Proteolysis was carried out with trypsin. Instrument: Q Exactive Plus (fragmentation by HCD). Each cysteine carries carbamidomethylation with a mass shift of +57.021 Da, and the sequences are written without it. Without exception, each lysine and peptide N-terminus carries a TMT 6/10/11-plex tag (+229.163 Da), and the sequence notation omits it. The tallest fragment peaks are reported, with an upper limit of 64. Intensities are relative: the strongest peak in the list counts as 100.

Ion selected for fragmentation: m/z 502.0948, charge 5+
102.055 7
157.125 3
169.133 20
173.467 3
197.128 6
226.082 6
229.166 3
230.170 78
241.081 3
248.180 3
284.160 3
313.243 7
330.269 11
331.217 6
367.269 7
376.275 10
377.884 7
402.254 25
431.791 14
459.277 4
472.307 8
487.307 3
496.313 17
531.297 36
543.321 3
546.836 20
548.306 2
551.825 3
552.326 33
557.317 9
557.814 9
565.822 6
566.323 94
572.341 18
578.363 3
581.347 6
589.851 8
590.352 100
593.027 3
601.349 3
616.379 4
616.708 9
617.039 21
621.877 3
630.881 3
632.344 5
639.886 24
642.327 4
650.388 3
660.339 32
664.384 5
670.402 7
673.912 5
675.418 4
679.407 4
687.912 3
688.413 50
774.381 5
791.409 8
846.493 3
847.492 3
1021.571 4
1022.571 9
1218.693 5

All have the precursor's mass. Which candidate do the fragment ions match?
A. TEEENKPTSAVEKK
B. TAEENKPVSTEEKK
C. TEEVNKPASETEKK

Which one? B, TAEENKPVSTEEKK.

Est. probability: 99%
Interpreted peaks:
- immonium E, 102.055
- internal PV-CO, 169.133
- internal PV, 197.128
- intact tag, 230.170
- internal PVS, 284.160
- b1, 331.217
- y2 2+, 367.269
- y1, 376.275
- b2, 402.254
- y3 2+, 431.791
- y8 3+, 459.277
- internal NK, 472.307
- y4-H2O 2+, 487.307
- y4 2+, 496.313
- b3, 531.297
- y5 2+, 546.836
- b6-H2O 2+, 557.317
- b6-NH3 2+, 557.814
- b6 2+, 566.323
- y9 3+, 578.363
- y6-H2O 2+, 581.347
- y6 2+, 590.352
- internal ENK, 601.349
- y10 3+, 616.379
- y7-H2O 2+, 630.881
- a4, 632.344
- y7 2+, 639.886
- b4-H2O, 642.327
- b4, 660.339
- b8 2+, 664.384
- y8-H2O 2+, 679.407
- y8 2+, 688.413
- b5, 774.381